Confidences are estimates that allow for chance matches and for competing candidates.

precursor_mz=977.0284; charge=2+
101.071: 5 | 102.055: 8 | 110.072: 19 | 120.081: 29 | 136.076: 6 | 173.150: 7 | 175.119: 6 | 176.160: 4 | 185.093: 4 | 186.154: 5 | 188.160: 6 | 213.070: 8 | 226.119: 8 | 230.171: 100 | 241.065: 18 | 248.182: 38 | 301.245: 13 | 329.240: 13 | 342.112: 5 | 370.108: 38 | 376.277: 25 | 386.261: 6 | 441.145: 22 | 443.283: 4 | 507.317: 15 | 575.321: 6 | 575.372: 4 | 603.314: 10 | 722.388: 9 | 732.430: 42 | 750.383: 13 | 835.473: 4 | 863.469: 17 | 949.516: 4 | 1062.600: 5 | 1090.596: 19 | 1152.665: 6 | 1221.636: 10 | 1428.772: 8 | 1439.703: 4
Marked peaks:
mz,ion
376.277,y1 +K(+229.16)
507.317,y2 +M
732.430,y4 +PQ
329.240,b1 +(+229.16)-V
386.261,b2 +G
443.283,b3 +G
603.314,b4 +C(+57.02)
750.383,b5 +F
863.469,b6 +L
1090.596,b8 +NL
1221.636,b9 +M
301.245,a1
575.321,a4
722.388,a5
835.473,a6
1062.600,a8
101.071,imm. Q
120.081,imm. F
230.171,cleaved tag
Candidate sequences:
  (+229.16)-VGGC(+57.02)FLNLMPQMK(+229.16) (near certain)
PTMs: a TMT 6/10/11-plex tag on the N-terminus, carbamidomethylation on C4 and a TMT 6/10/11-plex tag on K13; Elemental formula: C81[13C]8H147N19[15N]2O21S3; Matched intensity: 60%; Bond coverage: 10 of 12; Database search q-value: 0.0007; Protein: Rho guanine nucleotide exchange factor 7 (ARHGEF7, Q14155); Residues: 346-358; Taxon: Homo sapiens

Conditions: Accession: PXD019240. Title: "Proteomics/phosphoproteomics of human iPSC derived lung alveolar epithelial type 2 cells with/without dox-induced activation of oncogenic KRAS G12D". Origin (species): Homo sapiens. Conditions of this sample: strain: iPSC line with NKX2-1 GFP and SFTPC tdTomato reporters; material: iPSC-derived alveolar epithelial type 2 cells; genotype: doxycycline-inducible KRAS G12D in AAVS1; extract: whole proteome; tmt mix: doxycycline vs vehicle. Protease for the digest: trypsin. Spectra were acquired on Q Exactive HF-X. The peak lists were processed by MaxQuant, which moves fragments of known charge to their 1+ m/z.